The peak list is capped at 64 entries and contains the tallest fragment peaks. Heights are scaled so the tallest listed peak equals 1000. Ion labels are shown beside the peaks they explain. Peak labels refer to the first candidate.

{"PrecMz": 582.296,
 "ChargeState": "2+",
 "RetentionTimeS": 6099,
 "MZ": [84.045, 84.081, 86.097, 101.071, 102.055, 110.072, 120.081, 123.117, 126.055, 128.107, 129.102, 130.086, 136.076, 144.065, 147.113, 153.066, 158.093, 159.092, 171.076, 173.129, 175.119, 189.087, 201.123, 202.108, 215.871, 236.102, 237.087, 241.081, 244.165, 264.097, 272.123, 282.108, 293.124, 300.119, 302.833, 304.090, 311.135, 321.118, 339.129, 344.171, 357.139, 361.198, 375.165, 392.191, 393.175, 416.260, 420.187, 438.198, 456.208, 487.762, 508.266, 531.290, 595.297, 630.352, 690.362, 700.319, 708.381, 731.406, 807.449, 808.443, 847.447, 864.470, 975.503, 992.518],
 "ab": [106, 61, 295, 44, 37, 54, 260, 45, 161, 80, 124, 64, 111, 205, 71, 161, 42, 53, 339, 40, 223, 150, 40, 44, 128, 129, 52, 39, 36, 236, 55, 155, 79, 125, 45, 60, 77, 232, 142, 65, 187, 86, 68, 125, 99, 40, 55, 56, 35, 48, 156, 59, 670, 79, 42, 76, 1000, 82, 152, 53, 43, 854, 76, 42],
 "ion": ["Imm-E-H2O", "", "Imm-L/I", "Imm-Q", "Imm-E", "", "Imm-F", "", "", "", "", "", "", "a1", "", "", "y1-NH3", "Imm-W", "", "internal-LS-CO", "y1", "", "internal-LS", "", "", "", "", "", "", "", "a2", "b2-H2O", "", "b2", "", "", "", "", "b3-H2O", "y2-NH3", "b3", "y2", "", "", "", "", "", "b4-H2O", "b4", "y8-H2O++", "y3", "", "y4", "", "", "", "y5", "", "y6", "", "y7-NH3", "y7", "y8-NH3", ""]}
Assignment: [+42.0106]-EQGVLSFWR (confidence 85%)
PTMs: acetylation on the N-terminus
Molecular formula: C54H78N14O15
Calculated mass: 1162.5771 Da
Matched intensity: 61%
Bond coverage: 7 of 8
Protein: ADP/ATP translocase 2 (Slc25a5, P51881)
Position in protein: 64-72
Neutral mass: 1162.577 Da

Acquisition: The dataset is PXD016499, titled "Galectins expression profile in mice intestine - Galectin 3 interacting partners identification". Species of origin: Mus musculus. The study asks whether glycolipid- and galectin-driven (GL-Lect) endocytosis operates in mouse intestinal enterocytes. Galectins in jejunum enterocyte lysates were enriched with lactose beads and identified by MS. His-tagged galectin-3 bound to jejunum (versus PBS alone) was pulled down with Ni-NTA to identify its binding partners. The sample: strain: C57BL/6; material: jejunum enterocytes. Digestion was done with trypsin. Dissociation method: HCD.